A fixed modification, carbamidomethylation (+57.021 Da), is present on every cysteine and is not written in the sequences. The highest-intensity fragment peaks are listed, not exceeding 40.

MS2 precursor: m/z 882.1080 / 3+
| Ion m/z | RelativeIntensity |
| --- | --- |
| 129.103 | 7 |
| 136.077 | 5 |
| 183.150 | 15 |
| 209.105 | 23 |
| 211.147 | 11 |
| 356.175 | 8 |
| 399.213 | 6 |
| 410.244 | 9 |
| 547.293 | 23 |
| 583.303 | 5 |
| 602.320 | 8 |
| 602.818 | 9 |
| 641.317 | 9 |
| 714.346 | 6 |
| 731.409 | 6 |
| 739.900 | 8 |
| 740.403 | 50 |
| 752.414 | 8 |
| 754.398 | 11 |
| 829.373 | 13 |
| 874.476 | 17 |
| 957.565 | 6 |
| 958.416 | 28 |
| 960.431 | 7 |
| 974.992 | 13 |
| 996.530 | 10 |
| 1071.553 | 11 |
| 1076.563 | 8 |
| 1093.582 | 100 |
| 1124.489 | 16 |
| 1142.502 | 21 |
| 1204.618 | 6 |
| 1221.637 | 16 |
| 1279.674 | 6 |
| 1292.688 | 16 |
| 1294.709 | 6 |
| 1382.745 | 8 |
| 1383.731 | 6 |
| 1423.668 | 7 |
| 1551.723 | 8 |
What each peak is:
PL-28 internal: 183.150
b(2): 209.105
PL internal: 211.147
b(3): 356.175
y(3): 399.213
PLAQ internal: 410.244
y(9)^2: 547.293
b(6): 583.303
y(10)-18^2: 602.320
y(10)-17^2: 602.818
y(5): 641.317
b(7): 714.346
y(6): 754.398
b(8): 829.373
b(9): 958.416
y(8): 996.530
y(9)-17: 1076.563
y(9): 1093.582
b(11)-18: 1124.489
b(11): 1142.502
y(10)-17: 1204.618
y(10): 1221.637
y(11): 1292.688
b(14): 1423.668
b(15): 1551.723
Candidates:
- AHFGGIMDEPSPLAQPLELNQHSR (99%)
Formula: C115H178N34O36S
Error: +6.0 ppm
Organism: Homo sapiens
Order taken from the database: A1-H2, G4-I6, P10-S11, P12-L13, L17-E18, N20-Q21, H22-R24

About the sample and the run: Origin (species): Homo sapiens. The sample: material: RNA pull-down eluate; treatment: bait: biotinylated sense HILPS RNA. Proteins were subjected to digestion with trypsin. Spectra from Q Exactive, fragmentation method HCD.